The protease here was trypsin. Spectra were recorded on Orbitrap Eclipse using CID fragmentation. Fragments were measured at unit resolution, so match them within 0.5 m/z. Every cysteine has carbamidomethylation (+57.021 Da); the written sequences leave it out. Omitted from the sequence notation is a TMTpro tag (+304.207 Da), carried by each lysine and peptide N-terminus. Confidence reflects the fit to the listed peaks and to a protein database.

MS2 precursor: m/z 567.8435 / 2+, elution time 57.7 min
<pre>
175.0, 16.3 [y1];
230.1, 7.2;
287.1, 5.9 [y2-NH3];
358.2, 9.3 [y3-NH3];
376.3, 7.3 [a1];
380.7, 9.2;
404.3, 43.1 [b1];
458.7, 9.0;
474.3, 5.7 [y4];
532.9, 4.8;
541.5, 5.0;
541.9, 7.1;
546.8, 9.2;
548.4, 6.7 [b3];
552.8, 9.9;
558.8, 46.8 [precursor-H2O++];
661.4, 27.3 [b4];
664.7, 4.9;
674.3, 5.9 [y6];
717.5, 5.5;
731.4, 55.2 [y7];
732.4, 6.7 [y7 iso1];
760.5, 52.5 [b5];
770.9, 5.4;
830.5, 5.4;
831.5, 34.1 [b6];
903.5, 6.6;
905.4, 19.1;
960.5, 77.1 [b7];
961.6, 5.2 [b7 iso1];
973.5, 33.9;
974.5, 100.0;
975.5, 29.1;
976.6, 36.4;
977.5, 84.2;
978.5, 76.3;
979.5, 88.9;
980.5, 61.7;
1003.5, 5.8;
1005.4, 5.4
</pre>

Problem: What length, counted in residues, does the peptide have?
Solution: A total of 8 residues.

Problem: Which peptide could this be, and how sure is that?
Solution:
1. VGSLVAER, 99%

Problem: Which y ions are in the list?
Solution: y1, y4, y6 and y7.

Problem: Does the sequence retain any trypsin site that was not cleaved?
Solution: None present.